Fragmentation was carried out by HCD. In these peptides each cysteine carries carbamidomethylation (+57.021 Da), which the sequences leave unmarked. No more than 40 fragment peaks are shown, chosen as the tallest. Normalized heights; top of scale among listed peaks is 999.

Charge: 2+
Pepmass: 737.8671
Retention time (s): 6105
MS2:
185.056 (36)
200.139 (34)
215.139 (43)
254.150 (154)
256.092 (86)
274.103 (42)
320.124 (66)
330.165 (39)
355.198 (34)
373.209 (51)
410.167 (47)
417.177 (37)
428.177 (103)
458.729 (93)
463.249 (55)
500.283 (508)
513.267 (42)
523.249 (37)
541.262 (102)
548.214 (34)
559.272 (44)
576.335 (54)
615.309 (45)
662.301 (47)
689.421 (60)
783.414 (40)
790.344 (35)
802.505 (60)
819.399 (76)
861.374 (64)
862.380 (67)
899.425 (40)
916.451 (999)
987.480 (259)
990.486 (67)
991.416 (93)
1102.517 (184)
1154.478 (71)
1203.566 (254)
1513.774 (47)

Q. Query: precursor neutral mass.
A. Subtract 1.00728 from the m/z and multiply the result by 2: 1473.720 Da.

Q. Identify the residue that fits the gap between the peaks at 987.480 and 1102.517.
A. With a residue mass of 115.027, aspartate (D) matches the gap of 115.037.

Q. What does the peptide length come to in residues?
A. Residue count: 14.

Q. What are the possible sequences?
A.
1. GTITDAPGFDPLRD (99%)

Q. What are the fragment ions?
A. int TI = 215.139, b3-H2O+ = 254.150, int GFD = 320.124, int ITD = 330.165, b4-H2O+ = 355.198, b4+ = 373.209, int PGFD = 417.177, y8++ = 458.729, y4+ = 500.283, b6-H2O+ = 541.262, b6+ = 559.272, y5+ = 615.309, y7+ = 819.399, y8-NH3+ = 899.425, y8+ = 916.451, y9+ = 987.480, y10+ = 1102.517, y11+ = 1203.566

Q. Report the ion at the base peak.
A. The peak at m/z 916.451 is assigned to y8+, which represents the last 8 residues (PGFDPLRD), charge 1+.

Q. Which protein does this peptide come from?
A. Annexin A11 (ANXA11, P50995), residues 192 to 205.